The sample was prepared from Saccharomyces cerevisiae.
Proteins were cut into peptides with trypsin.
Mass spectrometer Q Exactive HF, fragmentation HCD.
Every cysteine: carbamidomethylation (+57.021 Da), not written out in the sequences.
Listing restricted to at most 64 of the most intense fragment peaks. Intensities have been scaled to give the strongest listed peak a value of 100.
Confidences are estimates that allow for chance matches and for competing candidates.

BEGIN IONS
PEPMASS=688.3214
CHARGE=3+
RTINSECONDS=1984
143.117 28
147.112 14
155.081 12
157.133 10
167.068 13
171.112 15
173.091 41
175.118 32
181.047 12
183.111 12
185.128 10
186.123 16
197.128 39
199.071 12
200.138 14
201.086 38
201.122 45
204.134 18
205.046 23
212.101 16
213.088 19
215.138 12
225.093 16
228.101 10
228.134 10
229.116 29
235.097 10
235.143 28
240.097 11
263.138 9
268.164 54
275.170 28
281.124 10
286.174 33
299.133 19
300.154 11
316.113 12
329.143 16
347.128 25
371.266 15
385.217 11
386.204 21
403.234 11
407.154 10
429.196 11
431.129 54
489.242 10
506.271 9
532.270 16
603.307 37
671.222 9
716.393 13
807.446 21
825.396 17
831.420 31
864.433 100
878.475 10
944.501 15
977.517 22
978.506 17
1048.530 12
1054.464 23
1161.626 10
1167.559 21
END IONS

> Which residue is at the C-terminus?
K, lysine.

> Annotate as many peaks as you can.
147.112 → y1
204.134 → y2
275.170 → y3
532.270 → y5
603.307 → y6
716.393 → y7
831.420 → y8
944.501 → y9
201.086 → b2
316.113 → b3
186.123 → y2-H2O
385.217 → y4-H2O
386.204 → y4-NH3
173.091 → a2
281.124 → int. PSN-H2O
299.133 → int. PSN
300.154 → int. DIA
329.143 → int. AEQ
407.154 → int. NYE
429.196 → int. DIAE

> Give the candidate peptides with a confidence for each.
1. AEDPSNYENVIDIAEQAGK: firm, 99%

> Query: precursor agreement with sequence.
The error is -3.3 ppm relative to the theoretical m/z of 688.3236.